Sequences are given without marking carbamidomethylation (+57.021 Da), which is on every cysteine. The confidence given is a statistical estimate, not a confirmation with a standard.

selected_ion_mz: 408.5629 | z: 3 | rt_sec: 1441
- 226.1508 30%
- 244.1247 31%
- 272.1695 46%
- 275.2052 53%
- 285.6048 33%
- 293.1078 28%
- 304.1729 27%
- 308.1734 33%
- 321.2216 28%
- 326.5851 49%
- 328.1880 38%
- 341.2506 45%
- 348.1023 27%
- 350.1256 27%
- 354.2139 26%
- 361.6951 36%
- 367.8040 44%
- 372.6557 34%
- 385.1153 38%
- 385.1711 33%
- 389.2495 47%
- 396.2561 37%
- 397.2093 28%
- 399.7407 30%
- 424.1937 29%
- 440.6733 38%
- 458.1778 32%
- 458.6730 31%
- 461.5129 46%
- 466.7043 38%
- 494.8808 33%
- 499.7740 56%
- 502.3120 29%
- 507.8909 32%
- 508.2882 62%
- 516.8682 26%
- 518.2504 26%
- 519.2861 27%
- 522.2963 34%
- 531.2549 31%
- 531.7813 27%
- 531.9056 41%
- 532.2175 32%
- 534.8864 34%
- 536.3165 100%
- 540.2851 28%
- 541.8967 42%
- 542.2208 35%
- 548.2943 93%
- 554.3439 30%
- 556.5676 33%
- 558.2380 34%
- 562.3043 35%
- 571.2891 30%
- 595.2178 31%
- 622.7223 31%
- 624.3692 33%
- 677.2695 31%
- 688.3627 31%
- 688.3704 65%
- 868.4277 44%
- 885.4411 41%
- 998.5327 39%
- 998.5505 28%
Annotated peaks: 275.2052 (y2 +KK); 389.2495 (y3 +N); 536.3165 (y4 +F); 885.4411 (y7 +GEY); 998.5327 (y8 +L); 499.7740 (y8^2); 548.2943 (y9^2 +P); 226.1508 (b2 +KP); 396.2561 (b4 +LG); 688.3627 (b6 +EY); 519.2861 (y4-NH3); 868.4277 (y7-NH3); 321.2216 (b3-H2O); 397.2093 (PLGE internal)
Proposed sequence: KPLGEYFNKK
Conf.: 99%
Not ruled out: nothing close
Modified residues: none
Elemental formula: C58H90N14O15
Explained intensity: 27%
Backbone bonds with an ion: 7 of 9
Order not shown by the fragments: E5-Y6

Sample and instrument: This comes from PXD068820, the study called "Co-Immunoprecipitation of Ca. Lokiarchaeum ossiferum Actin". The origin of the sample is Candidatus Lokiarchaeum ossiferum. Protease for the digest: trypsin. The mass spectrometer was timsTOF HT.